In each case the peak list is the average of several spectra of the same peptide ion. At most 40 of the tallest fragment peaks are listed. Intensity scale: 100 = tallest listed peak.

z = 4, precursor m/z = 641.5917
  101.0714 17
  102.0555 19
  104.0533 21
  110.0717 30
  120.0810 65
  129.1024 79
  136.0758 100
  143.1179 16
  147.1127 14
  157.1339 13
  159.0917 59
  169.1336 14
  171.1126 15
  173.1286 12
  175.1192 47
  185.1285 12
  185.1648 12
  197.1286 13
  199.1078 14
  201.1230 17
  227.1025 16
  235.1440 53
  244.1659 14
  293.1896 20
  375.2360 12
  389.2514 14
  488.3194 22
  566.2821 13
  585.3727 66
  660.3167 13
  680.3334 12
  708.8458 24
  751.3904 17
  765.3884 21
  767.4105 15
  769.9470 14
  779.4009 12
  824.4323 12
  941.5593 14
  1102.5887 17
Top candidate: THLVSPAMAAAAAVTGHFADIRN[Deamidated]IK [possible, 60%]
Peak identities: 129.10 [y1-H2O] | 120.08 [imm F] | 110.07 [imm H] | 104.05 [imm M] | 147.11 [y1] | 375.24 [y3]

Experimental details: Species: Escherichia coli. Ion dissociation was performed by HCD.